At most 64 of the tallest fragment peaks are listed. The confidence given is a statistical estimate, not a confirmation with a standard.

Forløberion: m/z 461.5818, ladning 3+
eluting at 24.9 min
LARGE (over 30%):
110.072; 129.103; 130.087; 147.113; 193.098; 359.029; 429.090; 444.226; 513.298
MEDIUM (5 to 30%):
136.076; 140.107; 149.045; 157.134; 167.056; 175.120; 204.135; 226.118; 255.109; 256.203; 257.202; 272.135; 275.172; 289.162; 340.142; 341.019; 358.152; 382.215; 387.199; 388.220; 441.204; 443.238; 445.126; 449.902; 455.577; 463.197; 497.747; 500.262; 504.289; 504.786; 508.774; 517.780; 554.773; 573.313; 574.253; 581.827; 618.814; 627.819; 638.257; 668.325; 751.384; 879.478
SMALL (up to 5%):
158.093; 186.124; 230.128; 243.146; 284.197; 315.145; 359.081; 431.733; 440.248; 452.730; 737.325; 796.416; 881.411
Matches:
1. GYHHRTEINKK: 0.85
2. GYHHRTELNKK: 0.15
I/L variants: identical fragment masses.
PTMs: none
Chemical formula: C60H95N21O17
Precursor mass error: +1.5 ppm
Backbone bonds with an ion: 6 of 10
Measured neutral mass: 1381.724 Da
Order not shown by the fragments: G1-Y2, H4-E7
Matched peaks for the leading candidate: 129.103 (y(1)-H2O), 110.072 (immonium H), 147.113 (y(1)), 193.098 (a(2)), 513.298 (y(8)++), 130.087 (y(1)-NH3), 388.220 (y(9)+++), 387.199 (RTE internal), 581.827 (y(9)++), 136.076 (immonium Y), 358.152 (b(3)), 340.142 (b(3)-H2O), 441.204 (b(7)++), 455.577 (precursor-H2O+++), 618.814 (b(10)++), 554.773 (b(9)++), 504.786 (y(8)-NH3++), 573.313 (y(9)-NH3++), 504.289 (y(8)-H2O++), 497.747 (b(8)++), 881.411 (b(7))

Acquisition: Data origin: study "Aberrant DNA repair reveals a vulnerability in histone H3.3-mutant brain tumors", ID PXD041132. Origin (species): Homo sapiens. Proteins were digested with trypsin. Measured on Q Exactive HF (HCD).